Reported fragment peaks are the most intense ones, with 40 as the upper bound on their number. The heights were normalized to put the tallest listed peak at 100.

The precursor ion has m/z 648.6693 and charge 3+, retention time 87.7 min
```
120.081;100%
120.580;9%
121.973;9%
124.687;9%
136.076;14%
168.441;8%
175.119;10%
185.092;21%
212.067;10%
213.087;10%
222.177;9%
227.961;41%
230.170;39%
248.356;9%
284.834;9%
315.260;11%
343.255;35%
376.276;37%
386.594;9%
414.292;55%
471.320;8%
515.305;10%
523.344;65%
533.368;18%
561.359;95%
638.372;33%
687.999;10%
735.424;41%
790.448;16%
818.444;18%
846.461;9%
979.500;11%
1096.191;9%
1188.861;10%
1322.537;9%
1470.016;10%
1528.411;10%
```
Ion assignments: 376.276: y1 +K(tmt), 523.344: y2 +F, 638.372: y3 +D, 735.424: y4 +P, 979.500: y6 +DE, 343.255: b1 +(tmt)-L, 414.292: b2 +A, 561.359: b3 +F, 818.444: b5 +PC(cam), 846.461: y5-18, 315.260: a1, 533.368: a3, 790.448: a5, 185.092: PD-28 internal, 213.087: PD internal, 120.081: immonium F, 230.170: intact tag
Likeliest peptide: (tmt)-LAFPC(cam)FDEPDFK(tmt)
Conf.: 99%
Mods: a TMT 6/10/11-plex tag on the N-terminus, carbamidomethylation on C5 and a TMT 6/10/11-plex tag on K12
Molecular formula: C86[13C]8H136N16[15N]2O24S
Mass error: -2.3 ppm
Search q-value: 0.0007
Measured neutral mass: 1942.986 Da

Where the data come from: Organism(s): Drosophila melanogaster. Digestion enzyme: trypsin. Run on Orbitrap Fusion, fragmented with HCD.